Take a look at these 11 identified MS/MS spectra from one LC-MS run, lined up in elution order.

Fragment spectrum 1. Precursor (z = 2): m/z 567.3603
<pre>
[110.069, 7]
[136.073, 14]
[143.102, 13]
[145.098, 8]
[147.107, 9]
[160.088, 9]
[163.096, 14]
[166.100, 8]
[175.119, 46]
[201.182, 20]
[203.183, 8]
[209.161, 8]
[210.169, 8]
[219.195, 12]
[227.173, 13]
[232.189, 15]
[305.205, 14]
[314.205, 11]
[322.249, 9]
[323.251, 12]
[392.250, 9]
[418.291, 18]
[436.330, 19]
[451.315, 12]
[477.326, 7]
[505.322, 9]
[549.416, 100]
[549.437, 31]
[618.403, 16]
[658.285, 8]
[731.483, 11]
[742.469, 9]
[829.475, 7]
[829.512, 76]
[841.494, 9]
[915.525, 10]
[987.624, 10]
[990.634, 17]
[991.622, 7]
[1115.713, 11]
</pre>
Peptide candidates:
1. [+304.2054]-SLLIIDR | 0.98
Share of listed intensity explained: 15% | Organism: Thermococcus eurythermalis
Labelled peaks: 175.119 [y1], 477.326 [a2], 505.322 [b2], 618.403 [b3], 731.483 [b4], 742.469 [y6]

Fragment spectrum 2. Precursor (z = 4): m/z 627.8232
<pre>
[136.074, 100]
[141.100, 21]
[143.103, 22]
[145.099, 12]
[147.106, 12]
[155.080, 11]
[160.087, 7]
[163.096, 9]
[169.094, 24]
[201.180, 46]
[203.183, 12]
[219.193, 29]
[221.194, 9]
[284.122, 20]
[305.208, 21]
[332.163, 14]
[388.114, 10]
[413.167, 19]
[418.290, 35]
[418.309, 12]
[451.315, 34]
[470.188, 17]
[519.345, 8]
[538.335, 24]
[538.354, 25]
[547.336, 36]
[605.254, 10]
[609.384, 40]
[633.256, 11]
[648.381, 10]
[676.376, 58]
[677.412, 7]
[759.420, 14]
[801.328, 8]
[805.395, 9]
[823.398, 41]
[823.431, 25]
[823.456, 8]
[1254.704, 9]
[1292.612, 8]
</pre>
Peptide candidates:
1. [+304.2054]-LEEM[+15.9949]PGEEGYPAYLASK[+304.2054] | 0.99
Share of listed intensity explained: 63% | Organism: Thermococcus eurythermalis
Labelled peaks: 136.074 [imm(Y)], 141.100 [PA-CO internal], 155.080 [PG internal], 169.094 [PA internal], 284.122 [PGE internal], 305.208 [cleaved tag], 413.167 [PGEE internal], 418.290 [b1], 451.315 [y1], 470.188 [PGEEG internal], 519.345 [a2], 538.354 [y2], 547.336 [b2], 609.384 [y3], 648.381 [a3], 676.376 [b3], 759.420 [b4-CH4SO], 805.395 [b4-H2O], 823.431 [b4], 1292.612 [b9]

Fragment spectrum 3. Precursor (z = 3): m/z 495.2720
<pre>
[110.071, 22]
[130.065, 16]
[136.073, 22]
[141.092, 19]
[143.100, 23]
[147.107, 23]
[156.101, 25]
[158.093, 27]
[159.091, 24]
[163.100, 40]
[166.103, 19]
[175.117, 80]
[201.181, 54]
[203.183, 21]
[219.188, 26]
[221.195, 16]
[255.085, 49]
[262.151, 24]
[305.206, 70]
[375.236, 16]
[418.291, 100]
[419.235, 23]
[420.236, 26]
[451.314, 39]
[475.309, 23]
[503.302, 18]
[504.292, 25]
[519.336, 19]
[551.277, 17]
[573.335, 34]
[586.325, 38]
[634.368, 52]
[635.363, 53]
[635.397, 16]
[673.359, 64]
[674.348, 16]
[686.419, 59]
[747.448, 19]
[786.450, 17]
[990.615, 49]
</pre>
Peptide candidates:
1. [+304.2054]-LTDLSM[+15.9949]QLSR | 0.99
Share of listed intensity explained: 35% | Organism: Thermococcus eurythermalis
Labelled peaks: 158.093 [y1-NH3], 175.117 [y1], 262.151 [y2], 375.236 [y3], 418.291 [b1], 503.302 [y4], 519.336 [b2], 586.325 [y5-CH4SO], 634.368 [b3], 673.359 [y6-CH4SO], 747.448 [b4]

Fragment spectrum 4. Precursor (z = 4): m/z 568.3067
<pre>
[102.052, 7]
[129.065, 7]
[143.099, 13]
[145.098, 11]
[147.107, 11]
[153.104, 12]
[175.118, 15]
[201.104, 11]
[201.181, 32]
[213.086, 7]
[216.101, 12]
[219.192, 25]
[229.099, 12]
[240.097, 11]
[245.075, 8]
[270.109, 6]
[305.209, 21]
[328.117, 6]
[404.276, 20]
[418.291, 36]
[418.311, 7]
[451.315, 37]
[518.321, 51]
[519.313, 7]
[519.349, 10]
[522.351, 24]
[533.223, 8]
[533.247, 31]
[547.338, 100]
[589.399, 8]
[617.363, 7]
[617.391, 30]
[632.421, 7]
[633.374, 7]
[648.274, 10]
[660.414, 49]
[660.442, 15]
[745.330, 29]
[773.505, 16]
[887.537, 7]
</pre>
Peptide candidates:
1. [+304.2054]-LEILNTEMDEQQAK[+304.2054] | 0.99
Share of listed intensity explained: 42% | Organism: Thermococcus eurythermalis
Labelled peaks: 305.209 [cleaved tag], 418.291 [b1], 451.315 [y1], 519.349 [a2], 522.351 [y2], 547.338 [b2], 632.421 [a3], 633.374 [y3-NH3], 660.414 [b3], 773.505 [b4], 887.537 [b5]

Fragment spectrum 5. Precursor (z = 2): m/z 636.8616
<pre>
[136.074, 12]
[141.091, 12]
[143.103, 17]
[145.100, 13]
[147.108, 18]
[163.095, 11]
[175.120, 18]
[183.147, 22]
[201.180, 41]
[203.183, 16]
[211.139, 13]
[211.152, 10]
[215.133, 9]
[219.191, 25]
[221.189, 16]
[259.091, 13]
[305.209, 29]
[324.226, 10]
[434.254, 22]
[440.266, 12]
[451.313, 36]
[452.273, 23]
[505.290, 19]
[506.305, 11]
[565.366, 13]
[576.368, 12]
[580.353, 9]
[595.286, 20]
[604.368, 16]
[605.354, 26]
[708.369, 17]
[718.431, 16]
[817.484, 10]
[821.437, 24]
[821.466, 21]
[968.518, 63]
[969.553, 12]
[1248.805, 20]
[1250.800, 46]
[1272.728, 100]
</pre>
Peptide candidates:
1. [+304.2054]-FLIGEFSR | 0.90
Share of listed intensity explained: 20% | Organism: Thermococcus eurythermalis
Labelled peaks: 175.120 [y1], 565.366 [b2], 595.286 [y5], 708.369 [y6], 1272.728 [prec]

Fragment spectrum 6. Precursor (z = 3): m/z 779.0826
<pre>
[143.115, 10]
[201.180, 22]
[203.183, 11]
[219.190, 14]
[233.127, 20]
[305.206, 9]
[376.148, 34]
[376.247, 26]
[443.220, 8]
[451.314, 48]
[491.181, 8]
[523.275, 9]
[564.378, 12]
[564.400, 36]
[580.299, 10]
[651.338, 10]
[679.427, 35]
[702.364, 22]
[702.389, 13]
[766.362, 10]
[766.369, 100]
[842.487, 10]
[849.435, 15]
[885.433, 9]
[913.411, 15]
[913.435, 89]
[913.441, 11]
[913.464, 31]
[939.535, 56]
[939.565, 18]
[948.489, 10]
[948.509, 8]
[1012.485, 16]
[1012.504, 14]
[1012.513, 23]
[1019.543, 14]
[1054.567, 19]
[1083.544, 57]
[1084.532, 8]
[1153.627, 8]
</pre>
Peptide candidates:
1. [+304.2054]-AM[+15.9949]GADFVAVVDPYDIK[+304.2054] | 0.99
Share of listed intensity explained: 61% | Organism: Thermococcus eurythermalis
Labelled peaks: 376.148 [DPY internal], 376.247 [b1], 451.314 [y1], 523.275 [b2], 564.400 [y2], 580.299 [b3], 651.338 [b4], 679.427 [y3], 702.364 [b5-CH4SO], 766.369 [b5], 842.487 [y4], 849.435 [b6-CH4SO], 885.433 [a6], 913.441 [b6], 939.535 [y5], 948.509 [b7-CH4SO], 1012.504 [b7], 1019.543 [b8-CH4SO], 1054.567 [y6], 1083.544 [b8], 1153.627 [y7]

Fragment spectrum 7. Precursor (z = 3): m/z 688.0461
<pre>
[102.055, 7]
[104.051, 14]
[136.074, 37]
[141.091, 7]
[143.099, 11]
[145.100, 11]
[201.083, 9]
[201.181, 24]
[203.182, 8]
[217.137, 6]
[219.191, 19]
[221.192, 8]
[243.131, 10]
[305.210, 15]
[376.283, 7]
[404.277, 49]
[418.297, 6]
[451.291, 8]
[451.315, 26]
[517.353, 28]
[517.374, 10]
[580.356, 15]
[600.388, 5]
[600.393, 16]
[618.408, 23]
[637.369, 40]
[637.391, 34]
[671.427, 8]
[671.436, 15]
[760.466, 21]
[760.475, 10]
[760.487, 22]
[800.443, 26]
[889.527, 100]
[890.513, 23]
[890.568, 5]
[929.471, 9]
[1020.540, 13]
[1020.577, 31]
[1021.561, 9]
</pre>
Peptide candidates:
1. [+304.2054]-VITAAEMLEYGEK[+304.2054] | 0.99
Share of listed intensity explained: 62% | Organism: Thermococcus eurythermalis
Labelled peaks: 102.055 [imm(E)], 104.051 [imm(M)], 136.074 [imm(Y)], 243.131 [LE internal], 305.210 [cleaved tag], 376.283 [a1], 404.277 [b1], 451.315 [y1], 517.374 [b2], 580.356 [y2], 600.393 [b3-H2O], 618.408 [b3], 637.391 [y3], 671.436 [b4-H2O], 760.487 [b5], 800.443 [y4], 889.527 [b6], 929.471 [y5], 1020.577 [b7]

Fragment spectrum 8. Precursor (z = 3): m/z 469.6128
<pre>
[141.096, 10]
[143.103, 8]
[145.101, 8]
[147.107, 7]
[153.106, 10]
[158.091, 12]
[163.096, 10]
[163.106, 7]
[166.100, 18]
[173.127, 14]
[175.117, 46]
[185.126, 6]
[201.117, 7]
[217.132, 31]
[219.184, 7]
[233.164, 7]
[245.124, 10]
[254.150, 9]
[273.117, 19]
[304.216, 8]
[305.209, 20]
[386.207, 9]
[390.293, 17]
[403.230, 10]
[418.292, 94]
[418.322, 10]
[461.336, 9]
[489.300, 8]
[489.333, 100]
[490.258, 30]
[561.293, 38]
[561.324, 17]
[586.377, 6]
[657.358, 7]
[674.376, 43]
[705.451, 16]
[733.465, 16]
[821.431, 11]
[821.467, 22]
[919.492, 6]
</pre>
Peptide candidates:
1. [+304.2054]-LAPFLASLDR | 0.99
Share of listed intensity explained: 76% | Organism: Thermococcus eurythermalis
Labelled peaks: 158.091 [y1-NH3], 175.117 [y1], 185.126 [LA internal], 217.132 [PF-CO internal], 245.124 [PF internal], 273.117 [y2-NH3], 305.209 [cleaved tag], 386.207 [y3-NH3], 390.293 [a1], 403.230 [y3], 418.292 [b1], 461.336 [a2], 489.333 [b2], 490.258 [y4], 561.293 [y5], 586.377 [b3], 657.358 [y6-NH3], 674.376 [y6], 705.451 [a4], 733.465 [b4], 821.467 [y7]

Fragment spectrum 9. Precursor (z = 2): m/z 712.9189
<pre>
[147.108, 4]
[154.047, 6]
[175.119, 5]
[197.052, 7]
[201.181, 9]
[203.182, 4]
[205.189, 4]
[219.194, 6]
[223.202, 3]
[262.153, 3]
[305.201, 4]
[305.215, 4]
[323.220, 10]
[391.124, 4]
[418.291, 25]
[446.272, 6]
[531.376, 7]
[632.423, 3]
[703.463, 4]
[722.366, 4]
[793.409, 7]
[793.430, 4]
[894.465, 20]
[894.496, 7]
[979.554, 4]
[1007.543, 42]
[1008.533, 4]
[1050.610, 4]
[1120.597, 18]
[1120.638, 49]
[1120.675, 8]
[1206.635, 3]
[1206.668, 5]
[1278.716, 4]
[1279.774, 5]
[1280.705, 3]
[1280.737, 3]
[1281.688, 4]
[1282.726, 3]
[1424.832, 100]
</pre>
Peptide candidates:
1. [+304.2054]-LLTAFEAISR | 0.99
Share of listed intensity explained: 53% | Organism: Thermococcus eurythermalis
Labelled peaks: 175.119 [y1], 262.153 [y2], 418.291 [b1], 446.272 [y4], 531.376 [b2], 632.423 [b3], 703.463 [b4], 793.430 [y7], 894.465 [y8], 1007.543 [y9], 1050.610 [b7], 1424.832 [prec]

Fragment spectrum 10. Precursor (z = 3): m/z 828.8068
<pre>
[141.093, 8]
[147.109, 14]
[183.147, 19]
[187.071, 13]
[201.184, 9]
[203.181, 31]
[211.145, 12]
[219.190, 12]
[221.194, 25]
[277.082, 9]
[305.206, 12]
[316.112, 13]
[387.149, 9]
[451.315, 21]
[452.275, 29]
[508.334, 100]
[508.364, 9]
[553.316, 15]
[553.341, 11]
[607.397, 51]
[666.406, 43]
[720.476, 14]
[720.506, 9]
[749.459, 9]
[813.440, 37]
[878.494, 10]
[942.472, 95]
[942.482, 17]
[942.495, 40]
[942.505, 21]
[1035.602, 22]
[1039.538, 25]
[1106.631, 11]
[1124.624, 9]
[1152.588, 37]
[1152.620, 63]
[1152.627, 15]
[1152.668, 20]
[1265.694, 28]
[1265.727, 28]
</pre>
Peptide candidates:
1. [+304.2054]-FTIM[+15.9949]EPLILAGEEIVGK[+304.2054] | 0.99
Share of listed intensity explained: 52% | Organism: Thermococcus eurythermalis
Labelled peaks: 187.071 [GE internal], 277.082 [M[+15.9949]E internal], 316.112 [GEE internal], 387.149 [AGEE internal], 451.315 [y1], 452.275 [b1], 508.334 [y2], 553.316 [b2], 607.397 [y3], 666.406 [b3], 720.506 [y4], 813.440 [b4], 878.494 [b5-CH4SO], 942.495 [b5], 1035.602 [y7], 1039.538 [b6], 1106.631 [y8], 1124.624 [a7], 1152.627 [b7], 1265.727 [b8]

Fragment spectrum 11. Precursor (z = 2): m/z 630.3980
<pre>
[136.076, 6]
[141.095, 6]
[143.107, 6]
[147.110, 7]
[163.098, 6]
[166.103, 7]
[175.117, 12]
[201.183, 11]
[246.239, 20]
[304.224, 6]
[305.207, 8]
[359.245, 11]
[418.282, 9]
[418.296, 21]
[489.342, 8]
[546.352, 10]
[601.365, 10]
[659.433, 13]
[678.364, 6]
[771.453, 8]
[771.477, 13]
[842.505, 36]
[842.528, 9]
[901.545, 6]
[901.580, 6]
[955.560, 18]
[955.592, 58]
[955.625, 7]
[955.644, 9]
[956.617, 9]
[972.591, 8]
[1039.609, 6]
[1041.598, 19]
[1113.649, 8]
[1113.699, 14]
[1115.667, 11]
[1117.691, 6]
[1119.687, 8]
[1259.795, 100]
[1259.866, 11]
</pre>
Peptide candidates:
1. [+304.2054]-LAGIIEALR | 0.99
Share of listed intensity explained: 45% | Organism: Thermococcus eurythermalis
Labelled peaks: 175.117 [y1], 359.245 [y3], 418.296 [b1], 489.342 [b2], 546.352 [b3], 601.365 [y5], 659.433 [b4], 771.477 [y7], 842.505 [y8], 901.580 [b6], 972.591 [b7], 1259.795 [prec]

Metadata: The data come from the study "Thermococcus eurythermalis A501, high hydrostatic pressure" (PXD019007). Taxonomy: Thermococcus eurythermalis. The proteins had been digested by trypsin. The instrument used was TripleTOF 5600.